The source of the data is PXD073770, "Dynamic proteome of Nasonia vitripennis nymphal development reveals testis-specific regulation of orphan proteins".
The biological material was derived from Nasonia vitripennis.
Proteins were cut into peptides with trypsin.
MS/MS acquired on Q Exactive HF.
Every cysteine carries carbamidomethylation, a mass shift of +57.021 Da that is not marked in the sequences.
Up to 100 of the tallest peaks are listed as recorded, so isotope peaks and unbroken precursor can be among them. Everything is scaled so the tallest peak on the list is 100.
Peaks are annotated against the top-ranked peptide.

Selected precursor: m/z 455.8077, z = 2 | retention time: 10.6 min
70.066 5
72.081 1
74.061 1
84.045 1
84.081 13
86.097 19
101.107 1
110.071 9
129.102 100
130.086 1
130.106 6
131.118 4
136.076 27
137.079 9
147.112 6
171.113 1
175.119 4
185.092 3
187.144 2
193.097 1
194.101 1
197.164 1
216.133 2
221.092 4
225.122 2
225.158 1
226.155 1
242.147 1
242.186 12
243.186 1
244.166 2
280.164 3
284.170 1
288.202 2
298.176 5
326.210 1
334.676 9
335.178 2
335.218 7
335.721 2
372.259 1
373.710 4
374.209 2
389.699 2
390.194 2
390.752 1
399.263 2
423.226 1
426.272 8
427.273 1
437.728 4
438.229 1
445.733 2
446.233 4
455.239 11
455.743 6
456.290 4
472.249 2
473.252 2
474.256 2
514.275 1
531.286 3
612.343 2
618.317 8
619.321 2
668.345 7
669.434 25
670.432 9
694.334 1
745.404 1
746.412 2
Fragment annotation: imm(P) 70.066; imm(K-NH3) 84.081; imm(L/I) 86.097; imm(K) 101.107; y1-H2O 129.102; y1-NH3 130.086; y1-H2O isotope 130.106; y1 147.112; b2-NH3 225.158; y2-H2O 226.155; b2 242.186; y2 244.166; internal-PSI-H2O 280.164; internal-PSI 298.176; y6-H2O++ 326.210; y6++ 335.218; y6++ isotope 335.721; y3 372.259; y7-NH3++ 390.752; y7++ 399.263; b4 426.272; b4 isotope 427.273; y6 669.434; y6 isotope 670.432
Likeliest peptide: LKPSIKPK
Probability: 0.99
Lower-ranked matches: nothing close
Mods: none
Explained intensity: 58%
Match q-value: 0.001